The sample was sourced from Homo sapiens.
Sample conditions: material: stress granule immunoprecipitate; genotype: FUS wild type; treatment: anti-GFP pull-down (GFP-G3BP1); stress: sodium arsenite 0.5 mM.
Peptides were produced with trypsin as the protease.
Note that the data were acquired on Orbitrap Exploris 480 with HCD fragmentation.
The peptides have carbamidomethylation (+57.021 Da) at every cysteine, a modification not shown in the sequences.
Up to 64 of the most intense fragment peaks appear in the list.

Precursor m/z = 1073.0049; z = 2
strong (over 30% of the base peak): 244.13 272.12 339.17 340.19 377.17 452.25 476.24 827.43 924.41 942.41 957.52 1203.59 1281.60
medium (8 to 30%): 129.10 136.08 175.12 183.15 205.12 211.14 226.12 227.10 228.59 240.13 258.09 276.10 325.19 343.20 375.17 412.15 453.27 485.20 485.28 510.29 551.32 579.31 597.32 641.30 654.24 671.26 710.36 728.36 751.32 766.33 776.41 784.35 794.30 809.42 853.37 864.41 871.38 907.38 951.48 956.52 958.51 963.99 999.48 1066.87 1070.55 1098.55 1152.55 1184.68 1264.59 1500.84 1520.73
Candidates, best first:
1) GPSENGELSAPLELGSMVN[Deamidated]GVS (confidence 0.98)
Modified residues: deamidation on N19; Calculated mass: 2143.9943 Da; Mass error: +0.4 ppm; Matched intensity: 56%; Cleavages seen: 11 of 21; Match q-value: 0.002; Protein match: RNA-binding protein FXR2 (FXR2, P51116); Residues: 652-673; Measured neutral mass: 2143.995 Da; Residues the ladder does not order: G1-N5, G6-E7, P11-L12, G15-M17, N19-G20, V21-S22
Matched peaks: int(PL-CO) = 183.15, y2 = 205.12, int(PL) = 211.14, y3-H2O = 244.13, int(GSM-H2O) = 258.09, int(VN[Deamidated]G) = 272.12, int(GSM) = 276.10, int(PLE) = 340.19, int(GSMV) = 375.17, y4 = 377.17, int(PLEL) = 453.27, y5 = 476.24, b5 = 485.20, int(PLELG) = 510.29, int(PLELGS) = 597.32, b7-NH3 = 654.24, b7 = 671.26, y8 = 751.32, b8-H2O = 766.33, b8 = 784.35, b9-H2O = 853.37, y9 = 864.41, b9 = 871.38, b10-H2O = 924.41, b10 = 942.41, b12 = 1152.55, y12 = 1203.59, b13 = 1281.60, b16-H2O = 1520.73